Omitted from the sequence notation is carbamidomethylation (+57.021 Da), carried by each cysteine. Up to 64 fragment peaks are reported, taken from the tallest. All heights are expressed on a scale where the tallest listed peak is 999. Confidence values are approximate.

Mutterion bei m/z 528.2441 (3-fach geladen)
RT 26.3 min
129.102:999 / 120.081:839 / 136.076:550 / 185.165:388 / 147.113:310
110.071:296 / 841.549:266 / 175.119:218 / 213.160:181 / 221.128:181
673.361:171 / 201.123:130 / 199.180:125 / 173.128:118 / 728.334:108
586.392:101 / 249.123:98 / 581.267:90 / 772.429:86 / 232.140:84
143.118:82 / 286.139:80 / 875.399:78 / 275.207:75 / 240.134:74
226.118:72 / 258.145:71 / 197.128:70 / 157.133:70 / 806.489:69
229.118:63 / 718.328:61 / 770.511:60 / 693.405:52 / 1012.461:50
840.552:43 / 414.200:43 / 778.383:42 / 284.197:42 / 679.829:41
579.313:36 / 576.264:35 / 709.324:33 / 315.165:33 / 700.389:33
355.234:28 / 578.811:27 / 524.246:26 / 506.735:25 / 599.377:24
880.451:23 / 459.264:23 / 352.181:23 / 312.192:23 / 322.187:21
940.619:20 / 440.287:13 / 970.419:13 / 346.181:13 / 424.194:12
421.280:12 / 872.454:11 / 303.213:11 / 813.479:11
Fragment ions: y(1) +R 175.119, y(2) +G 232.140, y(4) +YE 524.246, y(5) +G 581.267, y(6) +F 728.334, y(7) +F 875.399, y(8) +H 1012.461, y(8)²⁺ 506.735, y(12)²⁺ 718.328, y(12)-H2O²⁺ 709.324, internal SAQH 424.194, immonium H 110.071, immonium F 120.081, immonium Y 136.076
Peptide: FSAQHHFFGYEGR
Conf.: 99%
Runners-up: n/a
Calculated mass: 1581.7113 Da; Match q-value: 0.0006; Observed mass: 1581.710 Da

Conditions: Protein cleavage by trypsin. Instrument = Q Exactive HF.